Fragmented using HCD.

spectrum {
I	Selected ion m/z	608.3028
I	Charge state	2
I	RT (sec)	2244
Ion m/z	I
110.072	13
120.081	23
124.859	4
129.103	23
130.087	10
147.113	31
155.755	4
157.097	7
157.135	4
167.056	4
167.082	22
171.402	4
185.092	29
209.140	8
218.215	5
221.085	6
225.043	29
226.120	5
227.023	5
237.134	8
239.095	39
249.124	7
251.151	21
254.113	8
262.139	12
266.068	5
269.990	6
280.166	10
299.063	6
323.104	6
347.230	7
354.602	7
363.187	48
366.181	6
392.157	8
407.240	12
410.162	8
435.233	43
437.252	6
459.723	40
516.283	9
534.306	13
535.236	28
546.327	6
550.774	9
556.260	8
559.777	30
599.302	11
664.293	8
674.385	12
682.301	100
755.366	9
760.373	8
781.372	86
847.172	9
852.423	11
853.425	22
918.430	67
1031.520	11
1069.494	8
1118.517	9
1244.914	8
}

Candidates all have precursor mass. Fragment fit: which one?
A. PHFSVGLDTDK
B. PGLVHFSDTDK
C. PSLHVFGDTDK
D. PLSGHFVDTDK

The answer is C. b and y ions with a match: 6 for A, 6 for B, 15 for C and 8 for D.

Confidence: confident, 99%
Labelled peaks: 110.072 (imm. H), 120.081 (imm. F), 129.103 (y1-H2O), 130.087 (y1-NH3), 147.113 (y1), 157.097 (a2), 167.082 (b2-H2O), 185.092 (b2), 209.140 (internal-HV-CO), 237.134 (internal-HV), 251.151 (internal-LH), 262.139 (y2), 280.166 (b3-H2O), 363.187 (y3), 407.240 (a4), 435.233 (b4), 437.252 (internal-SLHV), 459.723 (y8^2), 516.283 (b5-H2O), 534.306 (b5), 535.236 (y5), 550.774 (y10-H2O^2), 559.777 (y10^2), 599.302 (parent-H2O^2), 664.293 (y6-H2O), 682.301 (y6), 781.372 (y7), 853.425 (b8), 918.430 (y8), 1031.520 (y9), 1069.494 (b10)